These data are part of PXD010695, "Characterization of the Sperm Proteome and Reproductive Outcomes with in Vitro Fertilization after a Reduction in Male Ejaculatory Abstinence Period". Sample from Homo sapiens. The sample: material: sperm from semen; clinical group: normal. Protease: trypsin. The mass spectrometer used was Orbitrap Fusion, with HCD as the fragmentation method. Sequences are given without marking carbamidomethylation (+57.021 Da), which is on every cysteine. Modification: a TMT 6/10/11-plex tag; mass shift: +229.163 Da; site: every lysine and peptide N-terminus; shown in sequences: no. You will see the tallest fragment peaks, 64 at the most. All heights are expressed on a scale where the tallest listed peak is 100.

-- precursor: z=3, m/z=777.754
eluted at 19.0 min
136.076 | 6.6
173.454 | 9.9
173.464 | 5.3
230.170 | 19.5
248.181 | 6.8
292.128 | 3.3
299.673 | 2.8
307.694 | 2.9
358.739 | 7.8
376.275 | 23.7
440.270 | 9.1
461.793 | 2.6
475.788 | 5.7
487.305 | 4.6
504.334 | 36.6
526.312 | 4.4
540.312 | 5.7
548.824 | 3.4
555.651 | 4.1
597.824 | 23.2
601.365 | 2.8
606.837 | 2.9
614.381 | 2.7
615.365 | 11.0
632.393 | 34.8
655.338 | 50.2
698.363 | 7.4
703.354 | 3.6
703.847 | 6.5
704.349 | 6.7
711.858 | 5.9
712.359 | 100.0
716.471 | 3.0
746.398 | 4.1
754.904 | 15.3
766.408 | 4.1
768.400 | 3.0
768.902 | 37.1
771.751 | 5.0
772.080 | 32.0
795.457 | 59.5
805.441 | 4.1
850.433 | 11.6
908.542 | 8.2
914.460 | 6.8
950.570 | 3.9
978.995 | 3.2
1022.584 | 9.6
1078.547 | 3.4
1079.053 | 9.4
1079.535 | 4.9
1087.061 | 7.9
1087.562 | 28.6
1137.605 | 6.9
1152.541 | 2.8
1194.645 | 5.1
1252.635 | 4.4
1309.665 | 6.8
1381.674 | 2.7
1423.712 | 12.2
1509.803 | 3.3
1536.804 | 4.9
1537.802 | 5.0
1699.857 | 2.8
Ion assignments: 376.28 y_1+ +K; 504.33 y_2+ +Q; 632.39 y_3+ +Q; 795.46 y_4+ +Y; 908.54 y_5+ +I; 1022.58 y_6+ +N; 1137.61 y_7+ +D; 1252.64 y_8+ +D; 1381.67 y_9+ +E; 716.47 b_2+ +KE; 358.74 b_2++; 440.27 b_3++ +Y; 950.57 b_4+ +A; 475.79 b_4++; 540.31 b_5++ +E; 1194.65 b_6+ +D; 597.82 b_6++; 1309.67 b_7+ +D; 655.34 b_7++; 1423.71 b_8+ +N; 712.36 b_8++; 1536.80 b_9+ +I; 768.90 b_9++; 1699.86 b_10+ +Y; 850.43 b_10++; 914.46 b_11++ +Q; 487.31 y_2-NH3+; 614.38 y_3-H2O+; 615.37 y_3-NH3+; 703.35 b_8-H2O++; 703.85 b_8-NH3++; 771.75 parent-H2O+++; 772.08 parent-NH3+++; 292.13 int. YQ; 136.08 imm. Y; 230.17 intact tag; 704.35 b_8-NH3++ isotope; 1537.80 b_9+ isotope
Match: KEYAEDDNIYQQK
How sure: 0.99
Modifications: only the fixed ones | Chemical formula: C95[13C]12H166N21[15N]3O33 | Monoisotopic mass: 2330.2363 Da | Matched intensity: 79% | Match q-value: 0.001 | Protein: Ubiquitin thioesterase OTUB1 (OTUB1, Q96FW1) | Location: 59-71 | Taxon: Homo sapiens | Residues the ladder does not order: K1-E2